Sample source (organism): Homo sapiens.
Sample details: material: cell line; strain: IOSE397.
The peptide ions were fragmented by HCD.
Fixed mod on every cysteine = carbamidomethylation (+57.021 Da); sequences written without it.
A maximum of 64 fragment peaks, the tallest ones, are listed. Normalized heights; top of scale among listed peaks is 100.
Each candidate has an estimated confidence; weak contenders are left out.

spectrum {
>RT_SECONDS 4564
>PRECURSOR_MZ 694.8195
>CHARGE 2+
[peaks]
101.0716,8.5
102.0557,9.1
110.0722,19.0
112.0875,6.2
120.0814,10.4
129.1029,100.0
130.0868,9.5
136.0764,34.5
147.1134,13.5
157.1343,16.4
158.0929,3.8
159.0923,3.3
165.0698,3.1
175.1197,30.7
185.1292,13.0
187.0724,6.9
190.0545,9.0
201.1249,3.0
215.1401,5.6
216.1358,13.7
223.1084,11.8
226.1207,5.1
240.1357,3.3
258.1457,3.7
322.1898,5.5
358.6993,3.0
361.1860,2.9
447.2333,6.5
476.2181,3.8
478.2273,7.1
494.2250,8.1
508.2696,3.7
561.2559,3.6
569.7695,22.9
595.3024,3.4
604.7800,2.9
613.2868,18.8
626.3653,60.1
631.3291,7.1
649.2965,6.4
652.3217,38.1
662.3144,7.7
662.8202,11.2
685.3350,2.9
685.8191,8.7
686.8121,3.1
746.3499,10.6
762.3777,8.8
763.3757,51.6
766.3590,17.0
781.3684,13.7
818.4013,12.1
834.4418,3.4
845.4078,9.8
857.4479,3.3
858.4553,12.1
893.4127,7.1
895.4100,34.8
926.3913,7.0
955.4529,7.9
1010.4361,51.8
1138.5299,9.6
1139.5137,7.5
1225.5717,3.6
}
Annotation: 1010.44 -> y8, 652.32 -> y5, 895.41 -> y7, 136.08 -> Imm-Y, 175.12 -> y1, 569.77 -> y9^2, 613.29 -> y10^2, 781.37 -> y6, 223.11 -> a2, 120.08 -> Imm-F, 1138.53 -> y9, 102.06 -> Imm-E, 685.82 -> parent-18^2, 494.23 -> b4, 112.09 -> Imm-R-17, 322.19 -> y2, 158.09 -> y1-17, 476.22 -> b4-18, 508.27 -> y3, 561.26 -> y9-17^2, 1225.57 -> y10, 595.30 -> y4, 159.09 -> Imm-W, 361.19 -> b3-18
Leading candidate: YSKDNEGSWFR
Assignment confidence: 99%
Modified residues: none
Calculated monoisotopic mass: 1387.6157 Da
Mass error: +6.3 ppm
Intensity explained: 40%
Bonds covered: 10 of 10